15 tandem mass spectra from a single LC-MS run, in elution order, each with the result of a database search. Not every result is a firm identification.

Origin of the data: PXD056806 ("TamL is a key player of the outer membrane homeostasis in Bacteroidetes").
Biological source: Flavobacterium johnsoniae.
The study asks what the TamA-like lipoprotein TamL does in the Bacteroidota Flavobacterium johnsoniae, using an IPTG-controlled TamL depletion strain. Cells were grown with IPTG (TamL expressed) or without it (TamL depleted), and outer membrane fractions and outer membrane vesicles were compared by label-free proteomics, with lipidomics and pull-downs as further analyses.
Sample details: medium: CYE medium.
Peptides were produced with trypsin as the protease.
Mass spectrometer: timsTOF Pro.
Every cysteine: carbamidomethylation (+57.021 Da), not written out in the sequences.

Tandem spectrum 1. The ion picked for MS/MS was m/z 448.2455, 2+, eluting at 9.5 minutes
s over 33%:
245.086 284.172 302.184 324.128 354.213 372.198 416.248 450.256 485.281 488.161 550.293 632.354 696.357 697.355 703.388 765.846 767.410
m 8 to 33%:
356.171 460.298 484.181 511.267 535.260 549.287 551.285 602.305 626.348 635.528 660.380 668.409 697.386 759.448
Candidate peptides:
  KAFIM[Oxidation]NR (prob. 90%)
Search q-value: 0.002
Measured neutral mass: 894.476 Da
What each peak is: 549.29 [y4+], 696.36 [y5+], 460.30 [b4+], 372.20 [y3-CH4SO+], 485.28 [y4-CH4SO+], 632.35 [y5-CH4SO+], 703.39 [y6-CH4SO+], 416.25 [parent-CH4SO++]

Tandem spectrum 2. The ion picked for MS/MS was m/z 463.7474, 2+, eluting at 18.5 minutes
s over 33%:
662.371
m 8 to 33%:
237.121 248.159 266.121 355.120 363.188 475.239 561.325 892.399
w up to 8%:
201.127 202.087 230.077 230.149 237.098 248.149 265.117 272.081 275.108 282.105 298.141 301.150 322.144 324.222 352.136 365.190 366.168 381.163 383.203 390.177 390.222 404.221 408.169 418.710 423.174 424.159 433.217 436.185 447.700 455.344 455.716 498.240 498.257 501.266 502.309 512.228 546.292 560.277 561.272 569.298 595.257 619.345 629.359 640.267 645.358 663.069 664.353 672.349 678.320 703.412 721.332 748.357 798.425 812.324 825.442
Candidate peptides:
  TYTVVDTK (prob. 99%)
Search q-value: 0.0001
Protein: YceI-like domain-containing protein (SAMN05444388_101122, A0A1M5FVA0)
Measured neutral mass: 925.480 Da
What each peak is: 248.16 [y2+], 363.19 [y3+], 561.33 [y5+], 662.37 [y6+], 825.44 [y7+], 265.12 [b2+], 366.17 [b3+], 230.15 [y2-H2O+], 645.36 [y6-NH3+], 404.22 [y7-H2O++], 546.29 [b5-H2O+], 237.12 [a2+]

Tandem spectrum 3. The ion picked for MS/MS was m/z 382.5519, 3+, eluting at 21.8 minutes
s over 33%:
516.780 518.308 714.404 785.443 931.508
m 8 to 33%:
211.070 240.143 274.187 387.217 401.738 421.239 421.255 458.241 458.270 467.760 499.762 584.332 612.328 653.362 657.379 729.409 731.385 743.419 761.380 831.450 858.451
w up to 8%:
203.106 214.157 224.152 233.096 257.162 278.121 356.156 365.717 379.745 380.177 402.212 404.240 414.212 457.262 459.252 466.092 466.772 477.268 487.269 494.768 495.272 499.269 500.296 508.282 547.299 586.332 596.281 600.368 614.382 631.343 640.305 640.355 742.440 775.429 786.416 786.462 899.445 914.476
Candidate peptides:
  ITEAGRPFVR (prob. 99%)
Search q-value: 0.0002
Measured neutral mass: 1144.634 Da
What each peak is: 274.19 [y2+], 421.26 [y3+], 518.31 [y4+], 401.74 [y7++], 931.51 [y8+], 516.78 [y9++], 257.16 [y2-NH3+], 500.30 [y4-H2O+], 657.38 [y5-NH3+], 714.40 [y6-NH3+], 785.44 [y7-NH3+], 914.48 [y8-NH3+], 477.27 [b9-H2O++], 414.21 [internal EAGR]

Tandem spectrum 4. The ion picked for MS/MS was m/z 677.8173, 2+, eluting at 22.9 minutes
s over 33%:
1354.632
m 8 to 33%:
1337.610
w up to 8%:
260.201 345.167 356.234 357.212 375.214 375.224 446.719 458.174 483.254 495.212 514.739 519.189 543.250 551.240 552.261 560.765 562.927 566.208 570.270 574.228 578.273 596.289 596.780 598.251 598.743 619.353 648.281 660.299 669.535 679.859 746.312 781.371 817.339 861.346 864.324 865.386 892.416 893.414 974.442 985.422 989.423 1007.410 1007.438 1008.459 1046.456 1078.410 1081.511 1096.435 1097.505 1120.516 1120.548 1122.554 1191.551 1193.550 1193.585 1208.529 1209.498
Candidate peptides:
  YALDNCKDDLK (prob. 99%)
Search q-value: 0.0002
Protein: Asparagine--tRNA ligase (asnC, A5FME6)
Measured neutral mass: 1353.620 Da
What each peak is: 260.20 [y2+], 375.22 [y3+], 892.42 [y7+], 446.72 [y7++], 1007.44 [y8+], 1120.52 [y9+], 560.77 [y9++], 1191.55 [y10+], 596.29 [y10++], 865.39 [b7+], 1208.53 [b10+], 357.21 [y3-H2O+], 989.42 [y8-H2O+], 495.21 [y8-H2O++], 552.26 [y9-NH3++], 1078.41 [b9-NH3+], 1354.63 [parent+]

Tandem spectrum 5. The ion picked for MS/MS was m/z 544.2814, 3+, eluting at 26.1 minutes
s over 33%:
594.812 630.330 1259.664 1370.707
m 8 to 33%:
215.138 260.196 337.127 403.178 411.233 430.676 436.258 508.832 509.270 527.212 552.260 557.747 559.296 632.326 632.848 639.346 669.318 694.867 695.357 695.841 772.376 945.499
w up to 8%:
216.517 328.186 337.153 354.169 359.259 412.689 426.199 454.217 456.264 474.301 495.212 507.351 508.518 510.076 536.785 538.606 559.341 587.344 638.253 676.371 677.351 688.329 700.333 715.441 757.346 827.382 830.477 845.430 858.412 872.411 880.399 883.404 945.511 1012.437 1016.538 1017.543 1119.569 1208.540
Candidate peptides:
  EIEAATADDKNNVLK (prob. 99%)
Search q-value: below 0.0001
Protein: Glycine dehydrogenase (decarboxylating) (gcvP, A5FMT0)
Measured neutral mass: 1629.822 Da
What each peak is: 260.20 [y2+], 359.26 [y3+], 587.34 [y5+], 715.44 [y6+], 830.48 [y7+], 945.50 [y8+], 1016.54 [y9+], 559.30 [y10++], 594.81 [y11++], 1259.66 [y12+], 630.33 [y12++], 694.87 [y13++], 1370.71 [y13-H2O+], 354.17 [b3-H2O+], 215.14 [a2+], 538.61 [parent-NH3+++], 1017.54 [y9+ isotope]

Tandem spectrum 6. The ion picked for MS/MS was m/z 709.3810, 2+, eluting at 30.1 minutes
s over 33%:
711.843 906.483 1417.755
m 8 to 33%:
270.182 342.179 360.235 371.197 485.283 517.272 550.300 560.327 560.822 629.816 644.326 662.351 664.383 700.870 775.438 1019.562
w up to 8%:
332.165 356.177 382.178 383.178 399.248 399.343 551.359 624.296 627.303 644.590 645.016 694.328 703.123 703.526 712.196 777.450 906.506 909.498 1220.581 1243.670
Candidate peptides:
  GANGVIMITSNKGR (prob. 90%)
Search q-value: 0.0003
Protein: SusC-like TonB-dependent receptor (Fjoh_3882, A5FD25)
Measured neutral mass: 1416.747 Da
What each peak is: 360.24 [y3+], 662.35 [y6+], 775.44 [y7+], 906.48 [y8+], 1019.56 [y9+], 382.18 [b5-NH3+], 700.87 [parent-NH3++], 1417.76 [parent+], 270.18 [internal GVI], 342.18 [internal ANGV]

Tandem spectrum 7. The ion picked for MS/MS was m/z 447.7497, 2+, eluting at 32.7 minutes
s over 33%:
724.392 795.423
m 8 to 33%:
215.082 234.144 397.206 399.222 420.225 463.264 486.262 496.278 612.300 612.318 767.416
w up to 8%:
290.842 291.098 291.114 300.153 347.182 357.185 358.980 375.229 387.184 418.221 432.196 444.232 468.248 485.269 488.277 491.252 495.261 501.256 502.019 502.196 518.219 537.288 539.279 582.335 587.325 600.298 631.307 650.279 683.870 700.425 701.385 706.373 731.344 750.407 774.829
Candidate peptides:
  VAIDVYSK (prob. 99%)
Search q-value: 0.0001
Protein: DUF4861 domain-containing protein (Fjoh_3122, A5FF84)
Measured neutral mass: 893.485 Da
What each peak is: 234.14 [y2+], 397.21 [y3+], 496.28 [y4+], 724.39 [y6+], 795.42 [y7+], 399.22 [b4+], 706.37 [y6-H2O+], 300.15 [internal AID], 491.25 [internal IDVY]

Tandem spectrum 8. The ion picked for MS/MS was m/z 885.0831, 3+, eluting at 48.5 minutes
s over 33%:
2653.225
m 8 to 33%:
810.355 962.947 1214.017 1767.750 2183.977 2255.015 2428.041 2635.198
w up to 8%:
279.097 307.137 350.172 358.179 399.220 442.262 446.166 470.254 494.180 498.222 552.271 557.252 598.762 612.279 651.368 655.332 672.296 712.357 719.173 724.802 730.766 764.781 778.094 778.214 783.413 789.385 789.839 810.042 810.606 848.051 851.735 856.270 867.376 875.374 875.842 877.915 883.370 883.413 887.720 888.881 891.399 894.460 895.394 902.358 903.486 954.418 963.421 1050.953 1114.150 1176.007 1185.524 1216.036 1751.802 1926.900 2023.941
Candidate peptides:
  LLGDACVSFDEHCAQGIEPNHKR (prob. 90%)
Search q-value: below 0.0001
Protein: Fumarate hydratase class II (fumC, A0A1J7CDX7)
Measured neutral mass: 2652.227 Da
What each peak is: 651.37 [y5+], 655.33 [y11++], 962.95 [y16++], 2023.94 [y17+], 2183.98 [y18+], 2255.02 [y19+], 1185.52 [y20++], 1214.02 [y21++], 399.22 [b4+], 470.25 [b5+], 1176.01 [b21++], 954.42 [y16-NH3++], 612.28 [b6-H2O+], 2653.23 [parent+]

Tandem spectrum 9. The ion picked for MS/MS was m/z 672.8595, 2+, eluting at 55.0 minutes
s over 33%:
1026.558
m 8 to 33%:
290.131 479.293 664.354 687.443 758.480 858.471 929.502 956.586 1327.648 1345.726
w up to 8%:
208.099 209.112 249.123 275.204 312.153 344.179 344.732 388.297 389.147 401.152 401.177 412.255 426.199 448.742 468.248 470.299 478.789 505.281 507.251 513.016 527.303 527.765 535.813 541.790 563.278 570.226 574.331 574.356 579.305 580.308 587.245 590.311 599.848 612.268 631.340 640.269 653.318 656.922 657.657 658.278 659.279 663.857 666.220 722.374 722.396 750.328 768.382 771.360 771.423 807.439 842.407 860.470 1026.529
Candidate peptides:
  [Gln->pyro-Glu]-QYNPTAIADLKK (prob. 99%)
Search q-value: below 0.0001
Protein: Endothelin-converting enzyme/putative endopeptidase (SAMN05444388_108136, A0A1M5RHI3)
Measured neutral mass: 1343.704 Da
What each peak is: 275.20 [y2+], 388.30 [y3+], 574.36 [y5+], 687.44 [y6+], 758.48 [y7+], 956.59 [y9+], 478.79 [y9++], 535.81 [y10++], 389.15 [b3+], 587.25 [b5+], 658.28 [b6+], 771.36 [b7+], 842.41 [b8+], 527.30 [y10-NH3++], 570.23 [b5-NH3+], 640.27 [b6-H2O+], 663.86 [parent-H2O++], 664.35 [parent-NH3++]
Looks chimeric with: WMPAGGIEQNIK (2+, m/z 672.34): 631.34 [y5+], 858.47 [y8+], 929.50 [y9+], 1026.56 [y10+]

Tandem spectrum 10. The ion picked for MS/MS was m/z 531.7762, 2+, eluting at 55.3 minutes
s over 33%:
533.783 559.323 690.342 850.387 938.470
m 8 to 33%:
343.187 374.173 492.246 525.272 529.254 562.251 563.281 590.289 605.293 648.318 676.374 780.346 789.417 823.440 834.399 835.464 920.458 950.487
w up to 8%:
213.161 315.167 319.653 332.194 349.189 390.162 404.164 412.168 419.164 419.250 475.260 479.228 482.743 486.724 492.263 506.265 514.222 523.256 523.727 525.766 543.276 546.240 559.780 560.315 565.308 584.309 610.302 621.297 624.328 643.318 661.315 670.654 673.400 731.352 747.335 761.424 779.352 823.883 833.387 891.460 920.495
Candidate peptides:
  VIAMDNIMR (prob. 95%)
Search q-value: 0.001
Measured neutral mass: 1061.538 Da
What each peak is: 419.25 [y3+], 648.32 [y5+], 779.35 [y6+], 850.39 [y7+], 213.16 [b2+], 833.39 [y7-NH3+], 523.26 [parent-NH3++]

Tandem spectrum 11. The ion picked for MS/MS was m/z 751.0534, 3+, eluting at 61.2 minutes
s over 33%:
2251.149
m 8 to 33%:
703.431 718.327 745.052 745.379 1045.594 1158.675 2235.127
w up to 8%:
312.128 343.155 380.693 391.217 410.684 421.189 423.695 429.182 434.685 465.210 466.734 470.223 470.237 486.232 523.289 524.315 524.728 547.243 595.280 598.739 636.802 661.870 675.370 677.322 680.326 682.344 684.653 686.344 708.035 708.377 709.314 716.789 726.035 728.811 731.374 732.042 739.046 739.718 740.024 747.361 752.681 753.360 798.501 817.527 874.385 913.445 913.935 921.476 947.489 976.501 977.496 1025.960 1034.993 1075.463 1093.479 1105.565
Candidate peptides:
  ETKEQQDAYINDISEVIKK (prob. 60%)
Measured neutral mass: 2250.138 Da
What each peak is: 703.43 [y6+], 1045.59 [y9+], 523.29 [y9++], 1158.68 [y10+], 708.04 [y18+++], 1093.48 [b9+], 547.24 [b9++], 718.33 [b12++], 798.50 [y7-H2O+], 470.22 [b4-H2O+], 421.19 [b7-H2O++], 1075.46 [b9-H2O+], 595.28 [b10-NH3++], 709.31 [b12-H2O++], 874.39 [b15-NH3++], 745.05 [parent-H2O+++], 745.38 [parent-NH3+++], 2251.15 [parent+]

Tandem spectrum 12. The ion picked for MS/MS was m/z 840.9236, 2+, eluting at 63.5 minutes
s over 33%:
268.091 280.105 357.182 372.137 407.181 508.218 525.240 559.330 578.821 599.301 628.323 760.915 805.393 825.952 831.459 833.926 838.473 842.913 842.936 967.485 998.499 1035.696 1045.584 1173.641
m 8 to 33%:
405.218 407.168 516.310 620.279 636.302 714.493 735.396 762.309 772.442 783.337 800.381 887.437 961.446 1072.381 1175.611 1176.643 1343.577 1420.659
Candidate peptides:
  CFVTQPTLSMQIQK (prob. 90%)
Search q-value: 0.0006
Measured neutral mass: 1679.833 Da
What each peak is: 516.31 [y4+], 1045.58 [y9+], 1173.64 [y10+], 760.92 [y13++], 407.18 [b3+], 508.22 [b4+], 578.82 [y10-NH3++]

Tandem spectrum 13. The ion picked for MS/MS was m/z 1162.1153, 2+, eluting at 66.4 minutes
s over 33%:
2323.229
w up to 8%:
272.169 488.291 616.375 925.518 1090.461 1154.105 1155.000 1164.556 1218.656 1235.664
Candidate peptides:
  VFGIAKPQSCPNVPSEILNPR (prob. 90%)
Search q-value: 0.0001
Protein: Phosphoenolpyruvate carboxykinase (ATP) (pckA, A5FK68)
Measured neutral mass: 2322.216 Da
What each peak is: 272.17 [y2+], 925.52 [y8+], 1235.66 [y11+], 488.29 [b5+], 616.38 [b6+], 1218.66 [y11-NH3+]

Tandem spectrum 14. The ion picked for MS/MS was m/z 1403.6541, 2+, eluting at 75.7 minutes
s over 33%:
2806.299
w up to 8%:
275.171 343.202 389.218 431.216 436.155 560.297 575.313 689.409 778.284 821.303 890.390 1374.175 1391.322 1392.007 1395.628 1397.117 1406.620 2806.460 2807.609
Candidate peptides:
  EDTSDQTLDLASSATSGYEFLSVNAGK (prob. 60%)
Measured neutral mass: 2805.294 Da
What each peak is: 275.17 [y3+], 389.22 [y4+], 575.31 [y6+], 890.39 [b8+], 2806.30 [parent+]

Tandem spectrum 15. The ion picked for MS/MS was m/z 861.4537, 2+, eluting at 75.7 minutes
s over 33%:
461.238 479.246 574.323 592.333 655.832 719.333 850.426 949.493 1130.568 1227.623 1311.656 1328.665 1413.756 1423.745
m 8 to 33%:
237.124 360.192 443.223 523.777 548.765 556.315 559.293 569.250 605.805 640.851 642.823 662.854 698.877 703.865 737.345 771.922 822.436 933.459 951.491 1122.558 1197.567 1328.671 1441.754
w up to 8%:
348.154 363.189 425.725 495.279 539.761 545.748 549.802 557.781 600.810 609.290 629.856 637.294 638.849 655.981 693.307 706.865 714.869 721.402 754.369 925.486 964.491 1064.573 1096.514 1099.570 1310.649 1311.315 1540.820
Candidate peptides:
  YTITIPAHAMQTLVY (prob. 99%)
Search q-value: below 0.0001
Protein: Glucosylceramidase (SAMN05444388_101371, A0A1M5GEM5)
Measured neutral mass: 1720.893 Da
What each peak is: 495.28 [y4+], 754.37 [y6+], 1130.57 [y10+], 479.25 [b4+], 592.33 [b5+], 1099.57 [b10+], 1227.62 [b11+], 1328.67 [b12+], 1441.75 [b13+], 1540.82 [b14+], 737.35 [y6-NH3+], 360.19 [b3-H2O+], 461.24 [b4-H2O+], 574.32 [b5-H2O+], 605.81 [b11-NH3++], 1310.65 [b12-H2O+], 1311.66 [b12-NH3+], 655.83 [b12-H2O++], 1423.75 [b13-H2O+], 237.12 [a2+], 1413.76 [a13+]